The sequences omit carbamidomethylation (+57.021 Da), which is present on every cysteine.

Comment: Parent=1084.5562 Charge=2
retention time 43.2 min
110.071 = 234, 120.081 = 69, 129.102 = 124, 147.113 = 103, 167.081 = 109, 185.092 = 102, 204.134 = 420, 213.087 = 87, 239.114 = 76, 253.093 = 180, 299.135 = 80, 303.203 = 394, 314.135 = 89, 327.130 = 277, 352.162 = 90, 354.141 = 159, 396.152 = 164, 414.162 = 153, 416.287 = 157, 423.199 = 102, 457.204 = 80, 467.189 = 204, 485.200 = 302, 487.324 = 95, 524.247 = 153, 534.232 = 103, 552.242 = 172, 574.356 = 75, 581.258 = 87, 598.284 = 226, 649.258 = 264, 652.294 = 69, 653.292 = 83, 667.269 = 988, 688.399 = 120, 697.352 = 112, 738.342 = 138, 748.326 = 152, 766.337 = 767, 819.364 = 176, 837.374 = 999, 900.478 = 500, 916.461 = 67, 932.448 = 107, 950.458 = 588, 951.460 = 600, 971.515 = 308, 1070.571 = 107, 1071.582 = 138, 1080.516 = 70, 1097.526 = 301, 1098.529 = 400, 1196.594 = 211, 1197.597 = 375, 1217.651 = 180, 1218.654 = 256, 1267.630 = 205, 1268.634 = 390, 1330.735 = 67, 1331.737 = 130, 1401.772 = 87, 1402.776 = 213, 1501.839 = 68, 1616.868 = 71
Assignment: [Carbamyl]-AAETHDVAIFVAPDNSAIVGK [40%]; alternatively something unlisted [60%]
Matched peaks: 110.071 (imm. H), 120.081 (imm. F), 129.102 (y1-H2O), 147.113 (y1), 204.134 (y2), 303.203 (y3), 327.130 (int(PDN)), 352.162 (int(HDV)), 354.141 (int(THD)), 414.162 (int(PDNS)), 416.287 (y4), 423.199 (int(HDVA)), 485.200 (int(PDNSA)), 487.324 (y5), 574.356 (y6), 598.284 (int(PDNSAI)), 688.399 (y7), 900.478 (y9), 951.460 (b9), 971.515 (y10), 1080.516 (b10-H2O), 1098.529 (b10), 1197.597 (b11), 1217.651 (y12), 1218.654 (y12 isotope), 1268.634 (b12), 1330.735 (y13), 1401.772 (y14)

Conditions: Material from Prevotella intermedia ATCC 25611 = DSM 20706 was analysed. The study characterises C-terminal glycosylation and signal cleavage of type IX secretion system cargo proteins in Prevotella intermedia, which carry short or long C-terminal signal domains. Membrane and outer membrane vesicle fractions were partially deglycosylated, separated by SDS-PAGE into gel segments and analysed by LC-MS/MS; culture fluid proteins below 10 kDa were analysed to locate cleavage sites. Sample conditions: strain: ATCC 25611; medium: brain-heart infusion and tryptic soy broth with hemin, vitamin K and cysteine; time: 24 h growth. The digestion used trypsin. The mass spectrometer was Orbitrap Fusion Lumos.